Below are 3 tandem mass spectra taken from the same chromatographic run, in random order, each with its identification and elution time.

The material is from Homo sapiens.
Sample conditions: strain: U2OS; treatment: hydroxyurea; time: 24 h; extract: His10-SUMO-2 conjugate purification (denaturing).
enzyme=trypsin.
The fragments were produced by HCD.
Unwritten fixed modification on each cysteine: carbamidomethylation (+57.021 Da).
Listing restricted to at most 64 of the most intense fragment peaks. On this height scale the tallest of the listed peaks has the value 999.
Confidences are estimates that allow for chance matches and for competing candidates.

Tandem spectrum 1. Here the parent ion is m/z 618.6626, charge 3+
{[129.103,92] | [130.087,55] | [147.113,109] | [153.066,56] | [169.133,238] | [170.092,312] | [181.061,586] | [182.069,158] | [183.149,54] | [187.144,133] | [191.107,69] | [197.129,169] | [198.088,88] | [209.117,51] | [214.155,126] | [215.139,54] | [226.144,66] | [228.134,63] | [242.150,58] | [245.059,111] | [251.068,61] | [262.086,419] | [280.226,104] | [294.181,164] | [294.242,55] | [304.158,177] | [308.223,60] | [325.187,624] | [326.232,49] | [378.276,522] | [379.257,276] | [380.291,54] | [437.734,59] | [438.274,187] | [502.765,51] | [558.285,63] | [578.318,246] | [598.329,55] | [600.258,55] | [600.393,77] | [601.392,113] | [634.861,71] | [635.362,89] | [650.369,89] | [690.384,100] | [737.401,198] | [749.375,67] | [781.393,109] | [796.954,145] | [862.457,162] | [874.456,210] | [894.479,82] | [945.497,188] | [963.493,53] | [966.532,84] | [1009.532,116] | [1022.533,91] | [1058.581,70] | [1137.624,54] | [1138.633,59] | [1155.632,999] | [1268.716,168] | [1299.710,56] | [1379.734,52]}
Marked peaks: y1 +K (147.113), y2 +F (294.181), y5 +GWL (650.369), y6 +S (737.401), y7 +H (874.456), y7^2 (437.734), y8 +A (945.497), y9 +L (1058.581), y10 +P (1155.632), y10^2 (578.318), y11 +L (1268.716), y11^2 (634.861), y14^2 +PVQ (796.954), b2 +NM[Oxidation] (262.086), y1-H2O (129.103), y1-NH3 (130.087), y10-H2O (1137.624), y12-NH3 (1379.734), y12-NH3^2 (690.384), b2-CH4SO (198.088), b2-NH3 (245.059), b9-NH3 (963.493), int(PVQ) (325.187), int(PVQL) (438.274), y11^2 iso1 (635.362), y10-H2O iso1 (1138.633)
Candidate peptides:
- NM[Oxidation]PVQLPLAHSGWLFK (confidence 0.99)
tR = 69.2 min

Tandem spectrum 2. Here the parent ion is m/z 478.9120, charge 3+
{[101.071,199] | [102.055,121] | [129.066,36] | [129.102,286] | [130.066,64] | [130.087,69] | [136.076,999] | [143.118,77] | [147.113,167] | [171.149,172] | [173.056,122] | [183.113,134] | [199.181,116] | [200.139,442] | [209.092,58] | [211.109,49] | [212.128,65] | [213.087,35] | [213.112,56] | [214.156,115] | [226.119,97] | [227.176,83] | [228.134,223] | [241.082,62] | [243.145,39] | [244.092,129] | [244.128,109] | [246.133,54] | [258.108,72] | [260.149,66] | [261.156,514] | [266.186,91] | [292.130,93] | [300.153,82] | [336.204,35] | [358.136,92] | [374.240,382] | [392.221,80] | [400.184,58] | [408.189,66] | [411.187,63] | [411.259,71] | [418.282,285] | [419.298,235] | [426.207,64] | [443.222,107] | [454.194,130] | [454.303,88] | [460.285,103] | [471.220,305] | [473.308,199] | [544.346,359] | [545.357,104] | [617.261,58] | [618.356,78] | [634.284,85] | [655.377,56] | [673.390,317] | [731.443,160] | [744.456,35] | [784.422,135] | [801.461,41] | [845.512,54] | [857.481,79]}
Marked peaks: y1 +K (147.113), y2 +N (261.156), y3 +I (374.240), y4 +V (473.308), y5 +A (544.346), y6 +E (673.390), b2 +NL (228.134), b4 +DG (400.184), b5 +A (471.220), b6 +Y (634.284), y1-H2O (129.102), y1-NH3 (130.087), y2-H2O (243.145), y2-NH3 (244.128), y6-H2O (655.377), y7-NH3 (784.422), y7-H2O^2 (392.221), b2-NH3 (211.109), b5-NH3 (454.194), b6-NH3 (617.261), a2 (200.139), a5 (443.222), int(GA) (129.066), int(DG) (173.056), int(DGA) (244.092), int(QE) (258.108), int(YQ) (292.130), imm. Q (101.071), imm. E (102.055), imm. Y (136.076)
Candidate peptides:
- NLDGAYQEAVINK (confidence 0.99)
tR = 45.2 min

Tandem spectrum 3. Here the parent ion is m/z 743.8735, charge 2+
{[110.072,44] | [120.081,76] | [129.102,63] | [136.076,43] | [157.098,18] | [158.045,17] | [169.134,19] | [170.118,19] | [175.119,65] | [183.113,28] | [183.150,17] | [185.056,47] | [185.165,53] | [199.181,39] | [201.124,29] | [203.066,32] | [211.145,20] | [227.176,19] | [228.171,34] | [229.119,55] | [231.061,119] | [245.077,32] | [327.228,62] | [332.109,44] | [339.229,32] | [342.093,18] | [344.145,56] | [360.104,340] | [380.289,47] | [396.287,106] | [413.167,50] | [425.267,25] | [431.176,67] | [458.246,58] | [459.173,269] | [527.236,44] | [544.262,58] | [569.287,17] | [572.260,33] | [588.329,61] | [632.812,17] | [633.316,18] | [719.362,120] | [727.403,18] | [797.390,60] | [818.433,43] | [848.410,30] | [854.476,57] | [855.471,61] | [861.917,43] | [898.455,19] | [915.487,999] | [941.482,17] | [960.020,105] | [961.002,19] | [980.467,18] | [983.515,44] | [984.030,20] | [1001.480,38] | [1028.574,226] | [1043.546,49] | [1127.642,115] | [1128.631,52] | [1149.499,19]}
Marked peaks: y1 +R (175.119), y3 +IH (425.267), y4 +Y (588.329), y5 +M (719.362), y6 +V (818.433), y7 +P (915.487), y7^2 (458.246), y8 +L (1028.574), y9 +V (1127.642), b2 +N[Deamidated]D (231.061), b3 +E (360.104), b4 +V (459.173), b5 +L (572.260), y7-NH3 (898.455), b3-H2O (342.093), a2 (203.066), a3 (332.109), a4 (431.176), a5 (544.262), int(LP-CO) (183.150), int(EV-CO) (201.124), int(LP) (211.145), int(EV) (229.119), int(DE) (245.077), int(DEV) (344.145), imm. H (110.072), imm. Y (136.076)
Candidate peptides:
- N[Deamidated]DEVLPVMYIHR (confidence 0.99)
tR = 63.7 min